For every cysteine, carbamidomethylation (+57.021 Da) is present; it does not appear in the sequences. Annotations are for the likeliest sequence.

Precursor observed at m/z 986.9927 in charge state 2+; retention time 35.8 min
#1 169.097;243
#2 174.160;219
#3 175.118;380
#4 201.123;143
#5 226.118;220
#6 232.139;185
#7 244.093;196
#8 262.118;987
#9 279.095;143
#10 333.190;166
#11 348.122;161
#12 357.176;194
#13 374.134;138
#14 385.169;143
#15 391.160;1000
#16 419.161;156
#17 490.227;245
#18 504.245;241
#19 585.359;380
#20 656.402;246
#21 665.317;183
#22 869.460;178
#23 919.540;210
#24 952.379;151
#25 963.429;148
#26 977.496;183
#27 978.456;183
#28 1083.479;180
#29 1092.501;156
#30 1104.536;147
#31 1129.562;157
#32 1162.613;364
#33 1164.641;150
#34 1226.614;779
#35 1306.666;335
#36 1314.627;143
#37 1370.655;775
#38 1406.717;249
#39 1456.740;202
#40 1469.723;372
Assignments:
mz,ion
585.359,y5
656.402,y6
1129.562,y9
1226.614,y10
1370.655,y12
1469.723,y13
262.118,b2
391.160,b3
504.245,b4
1162.613,y10-CH4SO
1306.666,y12-CH4SO
374.134,b3-NH3
169.097,int. AP
244.093,int. NE
357.176,int. NEI
Call: FNEIVGSPYYM(ox)APEVLK [99%]
Mods: oxidation on M11
Molecular formula: C92H137N19O27S
Precursor mass error: +2.9 ppm
Matched intensity: 58%
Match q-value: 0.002
Observed mass: 1971.971 Da
Order not shown by the fragments: F1-N2, G6-S7, Y9-M11, P13-K17

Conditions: The sample originates from Nicotiana benthamiana. Conditions of this sample: material: leaf; treatment: biotin labelling; time: 2 h; extract: streptavidin enrichment of biotinylated proteins. Proteins were subjected to digestion with trypsin. The instrument was Q Exactive, and the fragmentation method was HCD.